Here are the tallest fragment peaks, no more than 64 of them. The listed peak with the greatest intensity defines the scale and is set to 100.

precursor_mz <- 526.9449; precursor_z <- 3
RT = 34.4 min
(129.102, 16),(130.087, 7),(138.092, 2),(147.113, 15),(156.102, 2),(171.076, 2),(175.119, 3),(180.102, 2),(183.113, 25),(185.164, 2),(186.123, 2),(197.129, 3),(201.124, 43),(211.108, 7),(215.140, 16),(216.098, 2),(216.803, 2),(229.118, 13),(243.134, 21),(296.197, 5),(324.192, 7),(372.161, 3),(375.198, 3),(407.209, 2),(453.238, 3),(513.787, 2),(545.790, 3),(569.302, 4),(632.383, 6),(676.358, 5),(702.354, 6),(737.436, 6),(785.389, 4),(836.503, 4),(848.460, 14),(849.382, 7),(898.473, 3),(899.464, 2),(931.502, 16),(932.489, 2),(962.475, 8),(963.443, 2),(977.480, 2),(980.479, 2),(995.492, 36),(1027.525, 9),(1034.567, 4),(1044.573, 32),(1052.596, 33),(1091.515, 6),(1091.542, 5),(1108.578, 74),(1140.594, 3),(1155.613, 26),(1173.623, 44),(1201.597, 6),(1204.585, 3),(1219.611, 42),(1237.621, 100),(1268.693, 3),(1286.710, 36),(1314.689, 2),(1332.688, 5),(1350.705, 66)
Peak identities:
y1 +K 147.113
y6 632.383
y8 +TD 848.460
y9 +M[+15.9949] 995.492
y10 +I 1108.578
y11 +E 1237.621
y12 +I 1350.705
b2 +EV 229.118
y1-H2O 129.102
y1-NH3 130.087
y9-CH4SO 931.502
y9-H2O 977.480
y10-CH4SO 1044.573
y10-NH3 1091.542
y10-H2O^2+ 545.790
y11-CH4SO 1173.623
y11-H2O 1219.611
y12-CH4SO 1286.710
y12-H2O 1332.688
b2-H2O 211.108
b3-H2O 324.192
b4-H2O 453.238
a2 201.124
internal GK 186.123
internal IE-CO 215.140
internal IE 243.134
Possible identities:
  EVIEIM[+15.9949]TDRGSGKK, probability 99%
Mods: oxidation on M6 | Chemical formula: C65H115N19O24S | Theoretical neutral mass: 1577.8083 Da | Precursor mass error: +2.9 ppm | Cleavages seen: 7 of 13 | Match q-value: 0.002 | Precursor neutral mass: 1577.813 Da | Order taken from the database: E1-V2, T7-D8, R9-K13

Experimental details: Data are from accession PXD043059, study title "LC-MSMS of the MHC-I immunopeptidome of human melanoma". Organism: Homo sapiens. Sample details: extract: MHC class I immunoprecipitated peptides. These peptides were analyzed without prior protease digestion. The peptides were measured on orbitrap.